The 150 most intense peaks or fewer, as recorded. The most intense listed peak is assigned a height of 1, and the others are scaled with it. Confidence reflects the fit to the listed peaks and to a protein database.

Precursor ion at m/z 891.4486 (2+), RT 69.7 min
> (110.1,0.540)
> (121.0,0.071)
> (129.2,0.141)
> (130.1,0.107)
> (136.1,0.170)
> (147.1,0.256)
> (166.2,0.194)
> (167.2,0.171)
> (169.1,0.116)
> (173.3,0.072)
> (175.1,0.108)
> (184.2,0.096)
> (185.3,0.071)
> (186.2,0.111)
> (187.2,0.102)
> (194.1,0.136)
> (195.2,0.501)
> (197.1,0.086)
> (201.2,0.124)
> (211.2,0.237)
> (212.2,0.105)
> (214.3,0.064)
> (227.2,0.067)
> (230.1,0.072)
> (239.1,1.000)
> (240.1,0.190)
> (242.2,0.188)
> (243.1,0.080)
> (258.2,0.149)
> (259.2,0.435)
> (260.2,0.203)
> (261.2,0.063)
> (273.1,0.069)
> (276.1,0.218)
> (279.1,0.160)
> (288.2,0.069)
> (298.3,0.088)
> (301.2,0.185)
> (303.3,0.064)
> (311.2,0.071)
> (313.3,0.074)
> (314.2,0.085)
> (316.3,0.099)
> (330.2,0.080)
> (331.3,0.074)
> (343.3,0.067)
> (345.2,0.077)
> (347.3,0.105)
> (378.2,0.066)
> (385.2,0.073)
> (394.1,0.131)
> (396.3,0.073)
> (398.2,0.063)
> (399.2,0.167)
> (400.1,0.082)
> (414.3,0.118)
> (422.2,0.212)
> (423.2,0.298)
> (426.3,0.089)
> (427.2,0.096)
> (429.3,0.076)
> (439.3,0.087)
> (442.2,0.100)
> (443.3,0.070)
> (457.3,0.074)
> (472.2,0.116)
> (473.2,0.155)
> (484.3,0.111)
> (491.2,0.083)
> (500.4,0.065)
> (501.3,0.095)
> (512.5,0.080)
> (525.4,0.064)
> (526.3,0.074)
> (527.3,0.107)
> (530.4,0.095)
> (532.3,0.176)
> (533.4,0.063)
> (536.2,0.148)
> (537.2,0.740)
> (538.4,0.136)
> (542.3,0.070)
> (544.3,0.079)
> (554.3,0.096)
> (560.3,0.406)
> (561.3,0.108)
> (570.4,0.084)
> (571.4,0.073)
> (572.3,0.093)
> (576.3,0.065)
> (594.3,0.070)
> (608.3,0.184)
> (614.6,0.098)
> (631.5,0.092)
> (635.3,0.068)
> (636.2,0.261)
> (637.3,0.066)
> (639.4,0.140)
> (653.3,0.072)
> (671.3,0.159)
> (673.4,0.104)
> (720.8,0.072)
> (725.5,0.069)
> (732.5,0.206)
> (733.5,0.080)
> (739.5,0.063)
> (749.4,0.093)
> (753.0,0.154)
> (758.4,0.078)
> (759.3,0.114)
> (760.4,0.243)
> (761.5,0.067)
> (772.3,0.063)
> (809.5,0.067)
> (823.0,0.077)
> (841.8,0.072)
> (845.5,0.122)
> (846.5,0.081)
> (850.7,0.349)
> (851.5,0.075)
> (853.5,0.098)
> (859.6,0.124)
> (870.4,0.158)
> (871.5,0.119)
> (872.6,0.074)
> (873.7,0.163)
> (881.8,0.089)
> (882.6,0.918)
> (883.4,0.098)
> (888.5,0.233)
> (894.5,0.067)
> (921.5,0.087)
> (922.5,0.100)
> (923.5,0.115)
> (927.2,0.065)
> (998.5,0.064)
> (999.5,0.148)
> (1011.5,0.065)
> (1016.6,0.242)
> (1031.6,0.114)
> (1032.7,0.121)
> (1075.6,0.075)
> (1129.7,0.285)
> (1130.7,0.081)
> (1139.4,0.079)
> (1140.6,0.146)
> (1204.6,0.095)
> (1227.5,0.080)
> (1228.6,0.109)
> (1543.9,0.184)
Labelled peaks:
| m/z | ion |
|---|---|
| 147.1 | y1 +K |
| 260.2 | y2 +L |
| 423.2 | y3 +Y |
| 560.3 | y4 +H |
| 673.4 | y5 +I |
| 760.4 | y6 +S |
| 888.5 | y7 +Q |
| 1016.6 | y8 +Q |
| 1129.7 | y9 +L |
| 1228.6 | y10 +V |
| 276.1 | b2 +QM[Oxidation] |
| 439.3 | b3 +Y |
| 554.3 | b4 +D |
| 653.3 | b5 +V |
| 894.5 | b7 +LQ |
| 242.2 | y2-18 |
| 542.3 | y4-18 |
| 870.4 | y7-18 |
| 998.5 | y8-18 |
| 258.2 | b2-18 |
| 259.2 | b2-17 |
| 422.2 | b3-17 |
| 536.2 | b4-18 |
| 537.2 | b4-17 |
| 635.3 | b5-18 |
| 636.2 | b5-17 |
| 1204.6 | b10-18 |
| 526.3 | a4 |
| 882.6 | p-18(2+) |
| 110.1 | immonium H |
| 136.1 | immonium Y |
| 538.4 | b4-17 isotope |
| 561.3 | y4 isotope |
| 637.3 | b5-17 isotope |
| 761.5 | y6 isotope |
| 1130.7 | y9 isotope |
Proposed sequence: QM[Oxidation]YDVLQQSIHYLK
Confidence: confident
PTMs: oxidation on M2; Chemical formula: C80H124N20O24S; Theoretical neutral mass: 1780.8818 Da; Mass error: +0.5 ppm; Explained intensity: 37%; Cleavages seen: 12 of 13

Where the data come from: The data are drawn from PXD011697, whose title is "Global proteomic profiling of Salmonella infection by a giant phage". Conditions of this sample: organism: Salmonella enterica serovar Typhimurium; material: cells; medium: M9CA medium with glucose. Digestion was done with trypsin. MS/MS acquired on Orbitrap Fusion Lumos. Low-resolution MS/MS; allow 0.5 m/z on fragment masses.